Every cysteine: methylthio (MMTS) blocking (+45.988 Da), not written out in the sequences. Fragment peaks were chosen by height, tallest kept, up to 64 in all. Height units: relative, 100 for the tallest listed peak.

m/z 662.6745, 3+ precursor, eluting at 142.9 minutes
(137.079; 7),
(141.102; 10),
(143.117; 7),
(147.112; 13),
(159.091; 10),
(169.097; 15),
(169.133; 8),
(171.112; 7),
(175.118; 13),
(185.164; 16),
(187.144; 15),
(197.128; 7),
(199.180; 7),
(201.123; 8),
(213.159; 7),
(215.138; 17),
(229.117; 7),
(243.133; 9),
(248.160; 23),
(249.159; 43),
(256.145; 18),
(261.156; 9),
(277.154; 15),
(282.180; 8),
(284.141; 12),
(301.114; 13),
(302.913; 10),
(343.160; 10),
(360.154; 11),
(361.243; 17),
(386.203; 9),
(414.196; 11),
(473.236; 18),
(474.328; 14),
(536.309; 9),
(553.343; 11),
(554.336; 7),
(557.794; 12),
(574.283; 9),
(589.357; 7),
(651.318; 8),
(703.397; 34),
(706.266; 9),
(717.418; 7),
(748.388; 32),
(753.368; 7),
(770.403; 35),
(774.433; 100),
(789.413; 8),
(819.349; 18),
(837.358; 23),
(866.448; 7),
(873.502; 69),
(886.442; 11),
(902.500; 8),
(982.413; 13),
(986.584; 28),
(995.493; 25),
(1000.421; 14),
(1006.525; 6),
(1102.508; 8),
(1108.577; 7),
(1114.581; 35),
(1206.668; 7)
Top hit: LYSATDEGYLVANDLLTK
Reliability: very strong, 99%
Theoretical neutral mass: 1984.9993 Da
Error: +1.2 ppm
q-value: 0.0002
Neutral mass: 1985.002 Da
Residues whose order the peaks leave open: L1-Y2, S3-E7
Peak annotations: 143.117: internal-VA-28, 147.112: y1, 171.112: internal-VA, 185.164: internal-LV-28, 187.144: internal-LT-28, 197.128: internal-LT-18, 201.123: internal-DL-28, 213.159: internal-LV, 215.138: internal-LT, 229.117: internal-DL, 248.160: y2, 249.159: a2, 277.154: b2, 301.114: internal-AND, 343.160: internal-NDL, 361.243: y3, 414.196: internal-ANDL, 474.328: y4, 589.357: y5, 703.397: y6, 774.433: y7, 819.349: b8-18, 837.358: b8, 873.502: y8, 982.413: b9-18, 986.584: y9, 1000.421: b9, 1206.668: y11

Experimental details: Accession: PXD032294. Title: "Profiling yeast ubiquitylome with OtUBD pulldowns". Organism: Saccharomyces cerevisiae. Recorded for this sample: material: whole cell lysate, affinity pulldown eluate; medium: YPD; time: mid-exponential phase. Enzymatic digestion was performed using trypsin. MS used: Q Exactive.